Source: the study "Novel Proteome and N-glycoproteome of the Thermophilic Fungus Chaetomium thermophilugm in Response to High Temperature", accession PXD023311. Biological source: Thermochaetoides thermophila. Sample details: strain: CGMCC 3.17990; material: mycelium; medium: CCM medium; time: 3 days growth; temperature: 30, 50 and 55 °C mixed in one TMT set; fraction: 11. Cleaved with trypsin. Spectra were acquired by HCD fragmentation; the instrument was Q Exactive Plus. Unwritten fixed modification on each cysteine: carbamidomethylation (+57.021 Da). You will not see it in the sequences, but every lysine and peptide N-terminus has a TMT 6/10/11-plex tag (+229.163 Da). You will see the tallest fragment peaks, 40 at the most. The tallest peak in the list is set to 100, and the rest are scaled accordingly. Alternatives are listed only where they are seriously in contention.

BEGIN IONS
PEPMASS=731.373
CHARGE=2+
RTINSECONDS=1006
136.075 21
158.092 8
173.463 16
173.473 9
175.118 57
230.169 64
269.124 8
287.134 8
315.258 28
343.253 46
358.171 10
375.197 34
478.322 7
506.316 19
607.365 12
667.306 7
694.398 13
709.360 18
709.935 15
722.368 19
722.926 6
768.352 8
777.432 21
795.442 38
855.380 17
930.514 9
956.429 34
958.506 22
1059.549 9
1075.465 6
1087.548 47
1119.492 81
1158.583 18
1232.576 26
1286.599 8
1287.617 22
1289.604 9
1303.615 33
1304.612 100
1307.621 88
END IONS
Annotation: Y immonium at 136.08, y1-17 at 158.09, y1 at 175.12, cleaved tag at 230.17, y2-17 at 287.13, a1 at 315.26, b1 at 343.25, y3-17 at 358.17, y3 at 375.20, a2 at 478.32, b2 at 506.32, b3 at 607.37, y5 at 667.31, b4 at 694.40, precursor-18^2 at 722.37, y6 at 768.35, b5-18 at 777.43, b5 at 795.44, y7 at 855.38, a6 at 930.51, y8 at 956.43, b6 at 958.51, a7 at 1059.55, b7 at 1087.55, y9 at 1119.49, b8 at 1158.58, b9 at 1287.62
Assignment: LYTSTYEAER - 99%
Elemental formula: C62[13C]4H101N14[15N]O22
Calculated mass: 1460.7350 Da
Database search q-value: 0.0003
Organism: Chaetomium thermophilum
Measured neutral mass: 1460.731 Da
Residues whose order the peaks leave open: none